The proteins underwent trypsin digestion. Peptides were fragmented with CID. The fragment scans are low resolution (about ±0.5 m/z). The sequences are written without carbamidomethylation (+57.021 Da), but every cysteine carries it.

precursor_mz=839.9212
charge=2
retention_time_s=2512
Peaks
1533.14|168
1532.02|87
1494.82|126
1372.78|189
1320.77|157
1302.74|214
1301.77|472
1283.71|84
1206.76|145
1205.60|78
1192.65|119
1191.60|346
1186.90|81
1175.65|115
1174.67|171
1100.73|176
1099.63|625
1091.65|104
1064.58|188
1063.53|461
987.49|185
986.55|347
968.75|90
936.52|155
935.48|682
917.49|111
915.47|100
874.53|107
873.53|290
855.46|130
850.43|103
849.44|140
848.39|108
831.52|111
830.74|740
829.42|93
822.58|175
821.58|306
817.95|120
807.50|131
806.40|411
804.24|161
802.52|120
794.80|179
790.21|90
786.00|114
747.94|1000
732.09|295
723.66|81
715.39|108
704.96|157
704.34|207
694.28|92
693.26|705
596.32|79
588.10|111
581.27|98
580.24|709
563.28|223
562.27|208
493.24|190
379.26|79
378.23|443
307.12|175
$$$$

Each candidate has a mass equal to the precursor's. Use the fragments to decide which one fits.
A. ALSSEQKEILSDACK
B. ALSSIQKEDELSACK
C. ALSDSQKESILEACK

Answer A: ALSSEQKEILSDACK. Matched b and y fragment ions: 22 for A, 11 for B and 10 for C.

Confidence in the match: high, 99%
Peak assignments:
307.12  y2
378.23  y3
493.24  y4
580.24  y5
693.26  y6
806.40  y7
935.48  y8
1063.53  y9
1191.60  y10
596.32  y10(2+)
1320.77  y11
704.34  y12(2+)
1494.82  y13
747.94  y13(2+)
873.53  b8
986.55  b9
1099.63  b10
1301.77  b12
1372.78  b13
562.27  y5-H2O
563.28  y5-NH3
917.49  y8-H2O
855.46  b8-H2O
1283.71  b12-H2O
830.74  parent-H2O(2+)
379.26  y3 13C
581.27  y5 13C
694.28  y6 13C
807.50  y7 13C
874.53  b8 13C
936.52  y8 13C
987.49  b9 13C
1064.58  y9 13C
1100.73  b10 13C
1192.65  y10 13C
1302.74  b12 13C